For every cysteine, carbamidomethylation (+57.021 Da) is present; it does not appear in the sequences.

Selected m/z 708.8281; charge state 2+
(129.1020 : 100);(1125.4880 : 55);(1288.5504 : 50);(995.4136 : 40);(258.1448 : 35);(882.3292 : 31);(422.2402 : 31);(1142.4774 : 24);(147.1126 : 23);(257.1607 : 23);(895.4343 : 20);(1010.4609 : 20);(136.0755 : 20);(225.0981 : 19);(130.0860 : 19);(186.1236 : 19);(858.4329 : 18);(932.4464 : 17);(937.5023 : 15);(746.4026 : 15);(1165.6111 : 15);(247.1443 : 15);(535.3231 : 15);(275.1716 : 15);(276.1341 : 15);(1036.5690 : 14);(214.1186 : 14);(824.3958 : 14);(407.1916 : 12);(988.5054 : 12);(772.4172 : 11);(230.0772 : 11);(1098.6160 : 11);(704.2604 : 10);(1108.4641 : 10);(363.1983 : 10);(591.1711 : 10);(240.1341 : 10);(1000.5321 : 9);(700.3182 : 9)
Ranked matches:
* KYDDACELFQK, 99%
Calculated mass: 1415.6391 Da; Explained intensity: 69%; Cleavages seen: 9 of 10; Protein: Tetratricopeptide TPR_2 repeat protein (Fjoh_0848, A5FLN2); Position in protein: 352-362
What each peak is: 129.1020 (y1-H2O) | 1125.4880 (y9) | 1288.5504 (y10) | 995.4136 (b8) | 258.1448 (y2-NH3) | 882.3292 (b7) | 422.2402 (y3) | 1142.4774 (b9) | 147.1126 (y1) | 257.1607 (y2-H2O) | 895.4343 (y7) | 1010.4609 (y8) | 136.0755 (imm. Y) | 130.0860 (y1-NH3) | 535.3231 (y4) | 275.1716 (y2) | 276.1341 (int FQ) | 824.3958 (y6) | 407.1916 (b3) | 1108.4641 (y9-NH3) | 700.3182 (precursor-NH3++)

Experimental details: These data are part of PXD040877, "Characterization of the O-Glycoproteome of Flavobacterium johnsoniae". Sample origin: Flavobacterium johnsoniae UW101. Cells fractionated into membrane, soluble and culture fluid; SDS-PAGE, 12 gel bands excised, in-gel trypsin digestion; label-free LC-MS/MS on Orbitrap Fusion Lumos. Recorded for this sample: strain: UW101; extract: SDS-PAGE gel bands, trypsin digest. Enzymatic digestion was performed using trypsin. The mass spectrometer used for acquisition was Orbitrap Fusion Lumos.